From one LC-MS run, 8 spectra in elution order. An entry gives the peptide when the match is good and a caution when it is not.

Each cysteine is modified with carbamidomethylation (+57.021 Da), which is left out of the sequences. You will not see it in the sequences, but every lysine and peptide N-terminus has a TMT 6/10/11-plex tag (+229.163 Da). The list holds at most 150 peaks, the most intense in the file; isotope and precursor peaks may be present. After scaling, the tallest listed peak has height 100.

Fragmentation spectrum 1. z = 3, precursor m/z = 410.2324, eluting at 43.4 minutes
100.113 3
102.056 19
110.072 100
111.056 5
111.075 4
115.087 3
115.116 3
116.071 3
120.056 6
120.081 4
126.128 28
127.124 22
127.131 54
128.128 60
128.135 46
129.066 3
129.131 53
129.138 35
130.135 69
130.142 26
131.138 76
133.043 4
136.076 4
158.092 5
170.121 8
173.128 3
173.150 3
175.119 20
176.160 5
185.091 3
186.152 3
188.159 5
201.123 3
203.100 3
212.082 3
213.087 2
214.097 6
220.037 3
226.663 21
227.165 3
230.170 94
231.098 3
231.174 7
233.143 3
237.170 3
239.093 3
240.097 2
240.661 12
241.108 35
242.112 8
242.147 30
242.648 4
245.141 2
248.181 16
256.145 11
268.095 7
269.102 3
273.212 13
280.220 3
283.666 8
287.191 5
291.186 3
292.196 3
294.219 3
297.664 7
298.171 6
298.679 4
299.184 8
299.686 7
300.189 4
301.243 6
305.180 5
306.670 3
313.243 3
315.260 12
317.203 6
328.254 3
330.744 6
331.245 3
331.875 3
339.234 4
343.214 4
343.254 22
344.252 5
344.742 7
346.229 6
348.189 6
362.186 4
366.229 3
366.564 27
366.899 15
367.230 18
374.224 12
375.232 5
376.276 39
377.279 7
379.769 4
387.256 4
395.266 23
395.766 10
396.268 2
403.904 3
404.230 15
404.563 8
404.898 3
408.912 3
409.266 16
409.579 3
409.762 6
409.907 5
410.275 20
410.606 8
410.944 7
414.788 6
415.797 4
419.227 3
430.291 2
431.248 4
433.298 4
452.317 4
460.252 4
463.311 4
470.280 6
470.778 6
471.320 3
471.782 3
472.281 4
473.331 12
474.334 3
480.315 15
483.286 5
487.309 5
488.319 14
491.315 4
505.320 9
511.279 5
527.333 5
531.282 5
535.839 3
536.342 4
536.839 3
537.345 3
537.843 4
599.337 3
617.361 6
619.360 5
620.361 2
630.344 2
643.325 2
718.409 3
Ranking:
1. GSHTELTVR: 0.98
Molecular formula: C49[13C]4H90N15[15N]O17 | Monoisotopic mass: 1227.6774 Da | Order taken from the database: T7-V8
Annotation:
immonium E 102.056
immonium H 110.072
immonium H isotope 111.075
reporter 126.128
reporter 127.124
reporter 127.131
reporter 128.128
reporter 128.135
reporter 129.131
reporter 129.138
reporter 130.135
reporter 130.142
reporter 131.138
y1-NH3 158.092
y1 175.119
cleaved tag 230.170
cleaved tag isotope 231.174
b3 2+ 256.145
b1 287.191
b4-H2O 2+ 297.664
b4 2+ 306.670
a2 346.229
b5-H2O 2+ 362.186
b2 374.224
y3 375.232
precursor-H2O 3+ 404.230
precursor-H2O 3+ isotope 404.563
precursor-H2O 3+ 2nd isotope 404.898
y7-H2O 2+ 419.227
a3 483.286
y4 488.319
b3 511.279
y5 617.361
y6 718.409

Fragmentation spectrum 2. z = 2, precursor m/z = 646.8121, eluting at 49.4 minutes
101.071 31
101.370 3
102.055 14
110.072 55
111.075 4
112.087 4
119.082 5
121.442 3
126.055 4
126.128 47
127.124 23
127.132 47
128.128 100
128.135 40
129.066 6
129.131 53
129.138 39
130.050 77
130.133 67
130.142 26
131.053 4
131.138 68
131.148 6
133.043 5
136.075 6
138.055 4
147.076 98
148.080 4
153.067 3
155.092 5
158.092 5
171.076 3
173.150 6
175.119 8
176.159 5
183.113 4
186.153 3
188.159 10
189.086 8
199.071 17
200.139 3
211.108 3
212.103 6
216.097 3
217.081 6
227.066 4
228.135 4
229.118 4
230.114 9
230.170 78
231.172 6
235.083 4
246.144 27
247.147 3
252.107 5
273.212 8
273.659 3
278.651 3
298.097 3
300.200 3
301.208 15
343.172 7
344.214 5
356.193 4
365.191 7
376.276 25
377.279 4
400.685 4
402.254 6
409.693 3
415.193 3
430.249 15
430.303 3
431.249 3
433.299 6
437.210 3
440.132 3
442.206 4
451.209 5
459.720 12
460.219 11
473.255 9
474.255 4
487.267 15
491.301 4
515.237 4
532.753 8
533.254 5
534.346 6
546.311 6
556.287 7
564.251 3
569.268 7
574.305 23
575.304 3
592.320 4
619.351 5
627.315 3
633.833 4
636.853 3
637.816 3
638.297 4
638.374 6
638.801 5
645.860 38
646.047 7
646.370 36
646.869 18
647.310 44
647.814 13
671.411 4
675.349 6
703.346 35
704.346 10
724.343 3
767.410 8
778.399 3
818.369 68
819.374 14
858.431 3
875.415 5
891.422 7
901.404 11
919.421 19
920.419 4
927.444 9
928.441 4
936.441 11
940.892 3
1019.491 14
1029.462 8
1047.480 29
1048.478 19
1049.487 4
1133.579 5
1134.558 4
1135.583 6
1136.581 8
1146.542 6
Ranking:
1. AEGSEDTQVQ: 0.99
Molecular formula: C49[13C]4H86N13[15N]O23 | Monoisotopic mass: 1291.6095 Da | Order taken from the database: none
Annotation:
immonium Q 101.071
immonium E 102.055
reporter 126.128
reporter 127.124
reporter 127.132
reporter 128.128
reporter 128.135
y1-H2O 129.066
reporter 129.131
reporter 129.138
reporter 130.133
reporter 130.142
reporter 131.138
reporter 131.148
y1 147.076
y1 isotope 148.080
y2-H2O 228.135
y2-NH3 229.118
cleaved tag 230.170
cleaved tag isotope 231.172
y2 246.144
y2 isotope 247.147
a1 273.212
b1 301.208
y3-H2O 356.193
a2 402.254
b2 430.249
b2 isotope 431.249
b3 487.267
a4 546.311
b4-H2O 556.287
b4 574.305
b4 isotope 575.304
precursor-H2O 2+ 637.816
precursor-NH3 2+ 638.297
precursor-NH3 2+ isotope 638.801
a5 675.349
b5 703.346
b5 isotope 704.346
b6 818.369
b6 isotope 819.374
a7 891.422
b7-H2O 901.404
b7 919.421
b7 isotope 920.419
b8-H2O 1029.462
b8 1047.480
b8 isotope 1048.478
b8 2nd isotope 1049.487
b9 1146.542

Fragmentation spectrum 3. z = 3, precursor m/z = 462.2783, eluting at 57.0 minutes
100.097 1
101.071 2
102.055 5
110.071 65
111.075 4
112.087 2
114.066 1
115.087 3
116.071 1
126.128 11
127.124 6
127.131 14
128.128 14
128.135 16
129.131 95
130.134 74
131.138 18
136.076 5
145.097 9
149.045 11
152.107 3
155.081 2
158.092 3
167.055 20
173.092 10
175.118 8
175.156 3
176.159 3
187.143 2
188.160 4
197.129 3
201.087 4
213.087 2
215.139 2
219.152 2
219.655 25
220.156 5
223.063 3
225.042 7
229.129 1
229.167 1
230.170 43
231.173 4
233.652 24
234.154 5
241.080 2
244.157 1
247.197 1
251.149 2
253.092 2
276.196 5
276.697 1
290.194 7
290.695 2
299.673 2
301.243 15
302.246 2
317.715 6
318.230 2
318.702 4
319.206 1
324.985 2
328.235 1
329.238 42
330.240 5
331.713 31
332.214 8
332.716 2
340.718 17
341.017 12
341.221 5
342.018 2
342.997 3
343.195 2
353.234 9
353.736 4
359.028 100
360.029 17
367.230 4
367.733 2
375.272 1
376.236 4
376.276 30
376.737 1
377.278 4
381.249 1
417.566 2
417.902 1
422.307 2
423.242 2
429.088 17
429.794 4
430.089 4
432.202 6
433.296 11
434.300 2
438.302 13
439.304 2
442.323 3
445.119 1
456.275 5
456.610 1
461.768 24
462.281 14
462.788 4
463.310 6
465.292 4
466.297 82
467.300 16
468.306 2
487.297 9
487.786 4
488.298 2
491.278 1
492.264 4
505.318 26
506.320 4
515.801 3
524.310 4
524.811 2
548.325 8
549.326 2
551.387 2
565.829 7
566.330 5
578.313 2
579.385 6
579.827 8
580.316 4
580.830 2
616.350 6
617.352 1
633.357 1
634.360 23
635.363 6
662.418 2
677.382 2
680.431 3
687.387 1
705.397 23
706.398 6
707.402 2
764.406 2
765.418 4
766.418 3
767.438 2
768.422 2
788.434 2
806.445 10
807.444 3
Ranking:
1. VHLTAEEK: 0.99
Molecular formula: C56[13C]8H107N13[15N]2O18 | Monoisotopic mass: 1383.8128 Da | Order taken from the database: none
Annotation:
immonium E 102.055
immonium H 110.071
immonium H isotope 111.075
reporter 126.128
reporter 127.124
reporter 127.131
reporter 128.128
reporter 128.135
reporter 129.131
reporter 130.134
reporter 131.138
TA-CO internal 145.097
TA-H2O internal 155.081
TA internal 173.092
LT-CO internal 187.143
LT-H2O internal 197.129
AE internal 201.087
LT internal 215.139
cleaved tag 230.170
cleaved tag isotope 231.173
b2 2+ 233.652
b2 2+ isotope 234.154
y2-H2O 2+ 244.157
HL internal 251.149
b3 2+ 290.194
b3 2+ isotope 290.695
a1 301.243
a1 isotope 302.246
b1 329.238
b1 isotope 330.240
b4-H2O 2+ 331.713
b4-H2O 2+ isotope 332.214
b4-H2O 2+ 2nd isotope 332.716
b4 2+ 340.718
b4 2+ isotope 341.221
b5-H2O 2+ 367.230
b5-H2O 2+ isotope 367.733
b5 2+ 376.236
y1 376.276
b5 2+ isotope 376.737
y1 isotope 377.278
a2 438.302
a2 isotope 439.304
precursor-H2O 3+ 456.275
precursor-H2O 3+ isotope 456.610
precursor 3+ 462.281
b2 466.297
b2 isotope 467.300
b2 2nd isotope 468.306
y2 505.318
y2 isotope 506.320
a3 551.387
b3 579.385
y3-H2O 616.350
y3-H2O isotope 617.352
y3 634.360
y3 isotope 635.363
b4-H2O 662.418
b4 680.431
y4-H2O 687.387
y4 705.397
y4 isotope 706.398
y4 2nd isotope 707.402
y5-H2O 788.434
y5 806.445
y5 isotope 807.444

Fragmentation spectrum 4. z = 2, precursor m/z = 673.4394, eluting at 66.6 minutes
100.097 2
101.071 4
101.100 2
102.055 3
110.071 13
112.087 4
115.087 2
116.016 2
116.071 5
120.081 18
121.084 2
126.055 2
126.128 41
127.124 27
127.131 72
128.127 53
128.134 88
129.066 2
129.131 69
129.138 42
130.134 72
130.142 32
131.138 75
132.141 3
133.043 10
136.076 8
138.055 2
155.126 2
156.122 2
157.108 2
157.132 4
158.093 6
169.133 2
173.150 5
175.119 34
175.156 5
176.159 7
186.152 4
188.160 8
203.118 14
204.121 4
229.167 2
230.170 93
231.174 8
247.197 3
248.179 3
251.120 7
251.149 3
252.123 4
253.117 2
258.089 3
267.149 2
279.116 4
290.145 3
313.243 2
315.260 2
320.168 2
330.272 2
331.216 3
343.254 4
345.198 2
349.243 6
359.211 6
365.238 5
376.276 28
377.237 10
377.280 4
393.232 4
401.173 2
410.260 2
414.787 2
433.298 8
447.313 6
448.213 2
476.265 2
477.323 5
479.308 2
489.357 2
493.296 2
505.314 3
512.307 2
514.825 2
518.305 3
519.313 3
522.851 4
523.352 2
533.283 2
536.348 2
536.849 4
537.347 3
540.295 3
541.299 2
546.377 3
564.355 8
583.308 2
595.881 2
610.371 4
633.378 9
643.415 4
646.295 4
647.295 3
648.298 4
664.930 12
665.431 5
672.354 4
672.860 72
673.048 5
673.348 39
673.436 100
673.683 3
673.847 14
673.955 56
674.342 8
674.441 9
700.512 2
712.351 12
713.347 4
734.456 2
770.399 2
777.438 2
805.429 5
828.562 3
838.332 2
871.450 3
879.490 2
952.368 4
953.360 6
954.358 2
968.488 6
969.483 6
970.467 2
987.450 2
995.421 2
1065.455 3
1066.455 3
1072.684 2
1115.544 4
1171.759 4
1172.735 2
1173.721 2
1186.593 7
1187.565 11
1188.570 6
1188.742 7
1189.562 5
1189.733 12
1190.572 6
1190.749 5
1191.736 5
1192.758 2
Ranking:
1. LKQPFVR: 0.85
Molecular formula: C58[13C]8H110N14[15N]2O13 | Monoisotopic mass: 1344.8647 Da | Order taken from the database: P4-F5
Annotation:
immonium Q 101.071
immonium R-NH3 112.087
immonium F 120.081
immonium F isotope 121.084
reporter 126.128
reporter 127.124
reporter 127.131
reporter 128.127
reporter 128.134
reporter 129.131
reporter 129.138
reporter 130.134
reporter 130.142
reporter 131.138
reporter isotope 132.141
y1-H2O 157.108
y1-NH3 158.093
y1 175.119
cleaved tag 230.170
cleaved tag isotope 231.174
a1 315.260
b1 343.254
y4 518.305
b5 2+ 536.849
b5 2+ isotope 537.347
precursor-NH3 2+ 664.930
precursor-NH3 2+ isotope 665.431
precursor 2+ 673.436
b2 700.512
b3 828.562
b5 1072.684
b6 1171.759

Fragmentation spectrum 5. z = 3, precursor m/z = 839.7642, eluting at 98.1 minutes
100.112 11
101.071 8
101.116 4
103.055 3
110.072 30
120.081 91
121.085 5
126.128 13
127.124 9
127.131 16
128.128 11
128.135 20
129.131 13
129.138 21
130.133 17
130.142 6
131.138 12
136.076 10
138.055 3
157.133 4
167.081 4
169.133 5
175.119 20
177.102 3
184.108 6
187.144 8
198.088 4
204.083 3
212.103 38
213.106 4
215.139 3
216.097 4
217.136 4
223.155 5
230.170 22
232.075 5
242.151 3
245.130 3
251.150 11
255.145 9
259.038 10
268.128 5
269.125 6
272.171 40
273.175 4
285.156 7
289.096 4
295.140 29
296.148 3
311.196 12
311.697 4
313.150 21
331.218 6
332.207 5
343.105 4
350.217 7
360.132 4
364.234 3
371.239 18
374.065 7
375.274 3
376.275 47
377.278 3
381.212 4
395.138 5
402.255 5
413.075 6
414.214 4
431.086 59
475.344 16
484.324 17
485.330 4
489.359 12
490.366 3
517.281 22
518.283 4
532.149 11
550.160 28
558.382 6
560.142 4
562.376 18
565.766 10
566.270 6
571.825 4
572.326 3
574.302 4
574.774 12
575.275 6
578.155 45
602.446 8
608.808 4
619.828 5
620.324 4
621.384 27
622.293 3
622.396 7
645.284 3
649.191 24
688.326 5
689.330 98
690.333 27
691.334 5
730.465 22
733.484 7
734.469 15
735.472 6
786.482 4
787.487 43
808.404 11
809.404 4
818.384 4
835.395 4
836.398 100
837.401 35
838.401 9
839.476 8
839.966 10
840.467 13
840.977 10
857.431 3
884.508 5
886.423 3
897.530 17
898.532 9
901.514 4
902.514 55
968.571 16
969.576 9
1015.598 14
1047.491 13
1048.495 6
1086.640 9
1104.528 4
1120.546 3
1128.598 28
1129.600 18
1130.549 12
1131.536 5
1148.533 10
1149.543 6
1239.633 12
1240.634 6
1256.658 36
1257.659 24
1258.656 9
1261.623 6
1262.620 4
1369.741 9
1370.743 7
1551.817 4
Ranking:
1. TADGDFPNTIQCAYIHLVPR: 0.99
Molecular formula: C109[13C]4H174N29[15N]O33S | Monoisotopic mass: 2516.2685 Da | Order taken from the database: P7-N8
Annotation:
immonium Q 101.071
immonium H 110.072
immonium F 120.081
immonium F isotope 121.085
reporter 126.128
reporter 127.124
reporter 127.131
reporter 128.128
reporter 128.135
reporter 129.131
reporter 129.138
reporter 130.133
reporter 130.142
reporter 131.138
immonium Y 136.076
y1 175.119
PN-CO internal 184.108
TI-CO internal 187.144
NT-H2O internal 198.088
PN internal 212.103
PN internal isotope 213.106
TI internal 215.139
NT internal 216.097
IH-CO internal 223.155
cleaved tag 230.170
CA internal 232.075
IQ internal 242.151
FP internal 245.130
IH internal 251.150
y2-NH3 255.145
y2 272.171
y2 isotope 273.175
QC internal 289.096
PNT-H2O internal 295.140
y5 2+ 311.196
y5 2+ isotope 311.697
PNT internal 313.150
b1 331.218
HLV internal 350.217
QCA internal 360.132
IHL internal 364.234
y3 371.239
CAY internal 395.138
b2 402.255
YIH internal 414.214
y4 484.324
y4 isotope 485.330
b3 517.281
b3 isotope 518.283
b4 574.302
y5 621.384
b5 689.330
b5 isotope 690.333
b5 2nd isotope 691.334
y6 734.469
y6 isotope 735.472
a6 808.404
a6 isotope 809.404
b6-H2O 818.384
b6 836.398
b6 isotope 837.401
b6 2nd isotope 838.401
y7 897.530
y7 isotope 898.532
y8 968.571
y8 isotope 969.576
b8 1047.491
b8 isotope 1048.495
a9 1120.546
y9 1128.598
y9 isotope 1129.600
b9 1148.533
b9 isotope 1149.543
y10-NH3 1239.633
y10-NH3 isotope 1240.634
y10 1256.658
y10 isotope 1257.659
y10 2nd isotope 1258.656
b10 1261.623
b10 isotope 1262.620
y11 1369.741
y11 isotope 1370.743

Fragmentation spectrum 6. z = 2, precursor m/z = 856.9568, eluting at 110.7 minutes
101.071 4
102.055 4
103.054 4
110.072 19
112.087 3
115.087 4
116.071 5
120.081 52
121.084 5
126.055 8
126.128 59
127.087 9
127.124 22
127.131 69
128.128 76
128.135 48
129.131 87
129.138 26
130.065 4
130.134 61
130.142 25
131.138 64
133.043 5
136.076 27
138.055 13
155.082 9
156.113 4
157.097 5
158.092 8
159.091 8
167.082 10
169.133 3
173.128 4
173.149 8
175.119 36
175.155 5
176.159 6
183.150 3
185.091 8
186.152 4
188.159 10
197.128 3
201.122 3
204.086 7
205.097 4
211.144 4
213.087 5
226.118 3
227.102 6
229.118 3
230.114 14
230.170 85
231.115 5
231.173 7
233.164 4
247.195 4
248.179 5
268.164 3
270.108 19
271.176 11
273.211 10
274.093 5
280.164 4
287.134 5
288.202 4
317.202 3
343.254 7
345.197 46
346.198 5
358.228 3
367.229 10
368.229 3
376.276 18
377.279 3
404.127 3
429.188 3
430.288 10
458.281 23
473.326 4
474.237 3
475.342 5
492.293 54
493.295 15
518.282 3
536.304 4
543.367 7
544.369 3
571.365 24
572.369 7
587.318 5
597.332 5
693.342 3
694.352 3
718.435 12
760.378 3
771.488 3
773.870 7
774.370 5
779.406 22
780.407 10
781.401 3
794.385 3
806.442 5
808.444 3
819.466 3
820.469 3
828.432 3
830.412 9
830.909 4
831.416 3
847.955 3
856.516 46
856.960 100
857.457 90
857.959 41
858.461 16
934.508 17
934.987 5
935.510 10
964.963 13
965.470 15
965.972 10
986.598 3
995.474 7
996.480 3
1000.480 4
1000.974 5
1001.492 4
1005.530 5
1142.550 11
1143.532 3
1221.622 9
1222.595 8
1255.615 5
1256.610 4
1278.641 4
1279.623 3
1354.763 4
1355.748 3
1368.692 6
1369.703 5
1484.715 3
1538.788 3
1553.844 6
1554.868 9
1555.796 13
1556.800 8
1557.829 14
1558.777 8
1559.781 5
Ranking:
1. DLLFTDATDGFLR: 0.99
Molecular formula: C75[13C]4H122N17[15N]O24 | Monoisotopic mass: 1711.8984 Da | Order taken from the database: T5-D6, T8-D9
Annotation:
immonium R-NH3 112.087
immonium F 120.081
immonium F isotope 121.084
reporter 126.128
reporter 127.124
reporter 127.131
reporter 128.128
reporter 128.135
reporter 129.131
reporter 129.138
reporter 130.134
reporter 130.142
reporter 131.138
y1-NH3 158.092
y1 175.119
GF internal 205.097
cleaved tag 230.170
cleaved tag isotope 231.173
y2-NH3 271.176
y2 288.202
a1 317.202
b1 345.197
b1 isotope 346.198
a2 430.288
b2 458.281
y4 492.293
y4 isotope 493.295
a3 543.367
a3 isotope 544.369
b3 571.365
b3 isotope 572.369
b4 718.435
y7 779.406
y7 isotope 780.407
precursor-H2O 2+ 847.955
precursor 2+ 856.960
precursor 2+ isotope 857.457
precursor 2+ 2nd isotope 857.959
precursor 2+ 3rd isotope 858.461
b6 934.508
b6 isotope 935.510
y9 995.474
y9 isotope 996.480
b7 1005.530
y10 1142.550
b9 1221.622
y11 1255.615
y11 isotope 1256.610
b10 1278.641
b12 1538.788

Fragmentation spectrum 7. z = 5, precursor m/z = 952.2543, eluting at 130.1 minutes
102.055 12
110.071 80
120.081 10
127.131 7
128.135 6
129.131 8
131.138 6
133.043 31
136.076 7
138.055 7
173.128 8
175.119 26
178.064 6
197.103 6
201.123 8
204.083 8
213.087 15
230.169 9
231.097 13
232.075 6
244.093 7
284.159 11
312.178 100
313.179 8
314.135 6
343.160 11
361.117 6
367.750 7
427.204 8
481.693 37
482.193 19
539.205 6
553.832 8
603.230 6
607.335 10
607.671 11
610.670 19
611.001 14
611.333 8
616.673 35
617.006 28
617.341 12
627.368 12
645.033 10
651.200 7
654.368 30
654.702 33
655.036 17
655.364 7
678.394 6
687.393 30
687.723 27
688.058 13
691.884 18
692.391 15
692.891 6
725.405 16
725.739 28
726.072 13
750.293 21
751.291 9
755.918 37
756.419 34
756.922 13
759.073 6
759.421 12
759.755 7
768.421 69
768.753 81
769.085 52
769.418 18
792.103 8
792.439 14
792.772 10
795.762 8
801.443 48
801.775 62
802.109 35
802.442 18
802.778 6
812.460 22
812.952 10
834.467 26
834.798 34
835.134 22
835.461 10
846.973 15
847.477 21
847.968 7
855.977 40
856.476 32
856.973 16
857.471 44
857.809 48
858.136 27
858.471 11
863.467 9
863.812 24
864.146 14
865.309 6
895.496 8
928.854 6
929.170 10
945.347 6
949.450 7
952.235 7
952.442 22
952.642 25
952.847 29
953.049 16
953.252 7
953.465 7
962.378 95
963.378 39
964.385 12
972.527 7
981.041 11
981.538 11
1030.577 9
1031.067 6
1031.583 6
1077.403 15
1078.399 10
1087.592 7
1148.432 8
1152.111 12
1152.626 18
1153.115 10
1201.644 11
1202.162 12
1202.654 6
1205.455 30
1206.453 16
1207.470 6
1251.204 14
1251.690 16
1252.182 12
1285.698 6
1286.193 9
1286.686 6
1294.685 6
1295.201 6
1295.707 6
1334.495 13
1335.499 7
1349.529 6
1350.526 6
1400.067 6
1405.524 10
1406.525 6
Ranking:
1. KFPSSTFEQISHLVNEVVSLTETCCAEGADPDCYDHR: 0.99
Molecular formula: C198[13C]8H316N52[15N]2O69S3 | Monoisotopic mass: 4756.2249 Da | Order taken from the database: K1-F2, P3-T6, L20-C25, C33-Y34
Annotation:
immonium E 102.055
immonium H 110.071
immonium F 120.081
reporter 127.131
reporter 128.135
reporter 129.131
reporter 131.138
immonium C(cam) 133.043
immonium Y 136.076
IS-CO internal 173.128
y1 175.119
IS internal 201.123
DP internal 213.087
cleaved tag 230.169
TE internal 231.097
CA internal 232.075
NE internal 244.093
y2 312.178
y2 isotope 313.179
VNE internal 343.160
CAE internal 361.117
b2 2+ 367.750
y3 427.204
y7 2+ 481.693
y7 2+ isotope 482.193
y8 2+ 539.205
b6 2+ 553.832
y10 2+ 603.230
b12 3+ 616.673
b12 3+ isotope 617.006
b12 3+ 2nd isotope 617.341
b7 2+ 627.368
b13 3+ 654.368
b13 3+ isotope 654.702
b13 3+ 2nd isotope 655.036
b13 3+ 3rd isotope 655.364
b14 3+ 687.393
b14 3+ isotope 687.723
b14 3+ 2nd isotope 688.058
b8 2+ 691.884
b8 2+ isotope 692.391
b8 2+ 2nd isotope 692.891
b15 3+ 725.405
b15 3+ isotope 725.739
b15 3+ 2nd isotope 726.072
y5 750.293
y5 isotope 751.291
b9 2+ 755.918
b9 2+ isotope 756.419
b9 2+ 2nd isotope 756.922
b16 3+ 768.421
b16 3+ isotope 768.753
b16 3+ 2nd isotope 769.085
b16 3+ 3rd isotope 769.418
b17 3+ 801.443
b17 3+ isotope 801.775
b17 3+ 2nd isotope 802.109
b17 3+ 3rd isotope 802.442
b10 2+ 812.460
b18 3+ 834.467
b18 3+ isotope 834.798
b18 3+ 2nd isotope 835.134
b11-H2O 2+ 846.973
b11-NH3 2+ 847.477
b11 2+ 855.977
b11 2+ isotope 856.476
b11 2+ 2nd isotope 856.973
b19 3+ 863.467
y6 865.309
y7-NH3 945.347
y7 962.378
y7 isotope 963.378
y7 2nd isotope 964.385
b13-NH3 2+ 972.527
b13 2+ 981.041
b13 2+ isotope 981.538
b14 2+ 1030.577
y8 1077.403
y8 isotope 1078.399
b15 2+ 1087.592
y9 1148.432
b16 2+ 1152.111
b17 2+ 1201.644
y10 1205.455
y10 isotope 1206.453
b18 2+ 1251.204
b19-H2O 2+ 1285.698
b19-H2O 2+ isotope 1286.193
b19-H2O 2+ 2nd isotope 1286.686
b19 2+ 1294.685
y11 1334.495
y11 isotope 1335.499
y23 2+ 1349.529
y12 1405.524
y12 isotope 1406.525

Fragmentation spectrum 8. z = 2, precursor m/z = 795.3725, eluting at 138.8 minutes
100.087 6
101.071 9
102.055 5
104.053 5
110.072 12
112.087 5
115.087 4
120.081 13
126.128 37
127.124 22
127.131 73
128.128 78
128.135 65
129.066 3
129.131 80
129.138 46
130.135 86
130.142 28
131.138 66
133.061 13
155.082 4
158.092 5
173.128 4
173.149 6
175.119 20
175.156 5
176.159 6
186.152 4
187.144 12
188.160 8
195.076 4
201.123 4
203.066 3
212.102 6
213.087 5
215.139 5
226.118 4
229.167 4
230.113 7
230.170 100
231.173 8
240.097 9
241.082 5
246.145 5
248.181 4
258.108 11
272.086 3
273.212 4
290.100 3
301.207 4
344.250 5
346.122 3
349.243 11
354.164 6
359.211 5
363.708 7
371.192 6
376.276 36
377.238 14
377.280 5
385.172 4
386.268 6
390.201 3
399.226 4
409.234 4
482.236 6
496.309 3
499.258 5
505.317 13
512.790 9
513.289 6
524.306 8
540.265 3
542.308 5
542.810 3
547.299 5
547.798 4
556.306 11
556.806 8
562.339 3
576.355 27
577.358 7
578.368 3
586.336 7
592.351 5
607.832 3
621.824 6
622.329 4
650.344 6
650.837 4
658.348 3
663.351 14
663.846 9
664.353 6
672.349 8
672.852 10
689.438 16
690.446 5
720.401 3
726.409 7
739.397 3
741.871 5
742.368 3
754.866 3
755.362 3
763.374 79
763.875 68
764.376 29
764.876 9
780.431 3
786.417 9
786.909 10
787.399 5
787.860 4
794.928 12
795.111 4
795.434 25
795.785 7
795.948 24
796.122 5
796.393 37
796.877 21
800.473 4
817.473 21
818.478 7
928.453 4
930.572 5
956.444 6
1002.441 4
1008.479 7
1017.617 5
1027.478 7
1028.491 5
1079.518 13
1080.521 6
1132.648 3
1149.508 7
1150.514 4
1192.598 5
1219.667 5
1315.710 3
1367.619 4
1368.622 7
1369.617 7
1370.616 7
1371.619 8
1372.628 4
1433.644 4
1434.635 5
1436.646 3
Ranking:
1. FFSQGCAPGSM[+15.9949]R: 0.80
2. FFSQGCAP[+15.9949]GSMR: 0.10
Too few site-determining ions to place the modification firmly.
Annotation (first sequence):
immonium Q 101.071
immonium M 104.053
immonium R-NH3 112.087
immonium F 120.081
reporter 126.128
reporter 127.124
reporter 127.131
reporter 128.128
reporter 128.135
reporter 129.131
reporter 129.138
reporter 130.135
reporter 130.142
reporter 131.138
y1-NH3 158.092
y1 175.119
cleaved tag 230.170
cleaved tag isotope 231.173
a1 349.243
b1 377.238
a2 496.309
y5-CH4SO 499.258
b2 524.306
b4 739.397
precursor-CH4SO 2+ 763.374
precursor-CH4SO 2+ isotope 763.875
precursor-CH4SO 2+ 2nd isotope 764.376
precursor-CH4SO 2+ 3rd isotope 764.876
a6 928.453
b6 956.444
y10-CH4SO 1002.441
b7 1027.478
y11-CH4SO 1149.508
y11-CH4SO isotope 1150.514

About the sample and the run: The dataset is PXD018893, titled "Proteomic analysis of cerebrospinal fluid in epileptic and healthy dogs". In terms of species, the sample is from Canis lupus familiaris. Cerebrospinal fluid proteomes of healthy dogs, dogs with idiopathic epilepsy with or without antiepileptic medication, and dogs with seizures due to structural brain abnormalities were compared. Individual samples were TMT-labelled and multiplexed with a pooled internal standard. The sample: material: cerebrospinal fluid. Proteins were subjected to digestion with trypsin. MS instrument: Q Exactive Plus.